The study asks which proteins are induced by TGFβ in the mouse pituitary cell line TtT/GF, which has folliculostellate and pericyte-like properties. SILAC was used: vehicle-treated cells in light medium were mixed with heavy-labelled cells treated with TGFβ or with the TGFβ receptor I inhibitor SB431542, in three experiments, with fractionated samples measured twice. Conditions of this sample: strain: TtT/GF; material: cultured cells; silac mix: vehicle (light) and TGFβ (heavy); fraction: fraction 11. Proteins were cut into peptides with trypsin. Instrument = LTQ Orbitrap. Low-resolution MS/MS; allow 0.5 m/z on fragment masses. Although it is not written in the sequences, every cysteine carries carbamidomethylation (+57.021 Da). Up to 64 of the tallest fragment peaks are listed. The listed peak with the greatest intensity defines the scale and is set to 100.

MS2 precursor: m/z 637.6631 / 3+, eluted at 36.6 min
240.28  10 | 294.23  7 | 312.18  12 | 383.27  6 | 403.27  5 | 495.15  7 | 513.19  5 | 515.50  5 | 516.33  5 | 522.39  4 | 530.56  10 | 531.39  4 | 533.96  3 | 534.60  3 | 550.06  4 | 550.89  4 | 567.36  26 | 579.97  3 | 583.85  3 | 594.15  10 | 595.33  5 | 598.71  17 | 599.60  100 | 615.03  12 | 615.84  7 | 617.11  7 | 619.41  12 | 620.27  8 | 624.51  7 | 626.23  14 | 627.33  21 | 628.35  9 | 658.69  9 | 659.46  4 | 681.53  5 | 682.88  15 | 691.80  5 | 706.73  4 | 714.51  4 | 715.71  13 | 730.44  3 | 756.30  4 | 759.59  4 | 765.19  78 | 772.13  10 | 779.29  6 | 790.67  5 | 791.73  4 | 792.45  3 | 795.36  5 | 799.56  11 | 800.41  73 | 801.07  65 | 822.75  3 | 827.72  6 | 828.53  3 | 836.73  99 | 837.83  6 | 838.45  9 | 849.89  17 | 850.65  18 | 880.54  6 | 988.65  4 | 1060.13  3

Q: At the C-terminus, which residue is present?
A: That is lysine (K).

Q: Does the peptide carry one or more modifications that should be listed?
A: Yes, the peptide carries a heavy SILAC label on K16.

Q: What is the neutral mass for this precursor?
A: Taking the proton mass 1.00728 off the m/z and then multiplying by 3 gives 1909.967 Da.

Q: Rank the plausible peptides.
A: DPVAFQHQHQQLLESK[+6.0201]
Assignment confidence: 99%
Could also be: none

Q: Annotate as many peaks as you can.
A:
| m/z | ion |
|---|---|
| 240.28 | y2 |
| 312.18 | b3 |
| 383.27 | b4 |
| 495.15 | y8^2 |
| 530.56 | b5 |
| 531.39 | b5 iso1 |
| 567.36 | y14^3 |
| 599.60 | y15^3 |
| 627.33 | y10^2 |
| 658.69 | b6 or b11^2 |
| 691.80 | y11^2 |
| 715.71 | b12^2 |
| 765.19 | y12^2 |
| 772.13 | b13^2 |
| 800.41 | y13^2 |
| 836.73 | b14^2 |
| 849.89 | y14^2 |
| 988.65 | y8 |

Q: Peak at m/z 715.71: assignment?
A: m/z 715.71 is labelled b12^2, which refers to the first 12 residues (DPVAFQHQHQQL), charge 2+.